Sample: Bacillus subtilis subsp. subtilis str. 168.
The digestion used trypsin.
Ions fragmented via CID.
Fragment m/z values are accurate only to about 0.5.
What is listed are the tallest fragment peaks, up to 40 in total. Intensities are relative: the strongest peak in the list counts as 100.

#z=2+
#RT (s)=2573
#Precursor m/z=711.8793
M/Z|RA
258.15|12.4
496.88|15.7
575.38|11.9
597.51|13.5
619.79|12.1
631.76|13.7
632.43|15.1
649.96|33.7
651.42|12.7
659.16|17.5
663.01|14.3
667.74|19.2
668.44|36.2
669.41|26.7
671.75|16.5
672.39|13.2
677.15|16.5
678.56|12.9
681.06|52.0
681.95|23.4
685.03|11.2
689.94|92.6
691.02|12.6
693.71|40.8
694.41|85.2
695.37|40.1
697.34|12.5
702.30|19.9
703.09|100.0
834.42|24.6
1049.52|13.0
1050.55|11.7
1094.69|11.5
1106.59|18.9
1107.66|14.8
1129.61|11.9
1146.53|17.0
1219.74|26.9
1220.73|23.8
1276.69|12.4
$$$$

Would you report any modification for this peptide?
Negative.

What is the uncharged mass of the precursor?
Computed: 1421.744 Da. Method: (m/z − 1.00728) × 2.

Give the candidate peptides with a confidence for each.
RTAFVMGASQGIGK
Probability: 99%

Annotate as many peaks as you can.
703.09 -> prec-H2O++ | 1219.74 -> b12 | 834.42 -> b8 | 1220.73 -> b12 13C | 1106.59 -> b11 | 1107.66 -> b11 13C | 1049.52 -> b10 | 678.56 -> a6 | 258.15 -> b2 | 1276.69 -> b13 | 575.38 -> b5 | 1094.69 -> y11

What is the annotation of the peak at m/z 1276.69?
Ion: b13. m/z: 1276.69. Corresponds to the first 13 residues (RTAFVMGASQGIG), charge 1+.

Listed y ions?
y11.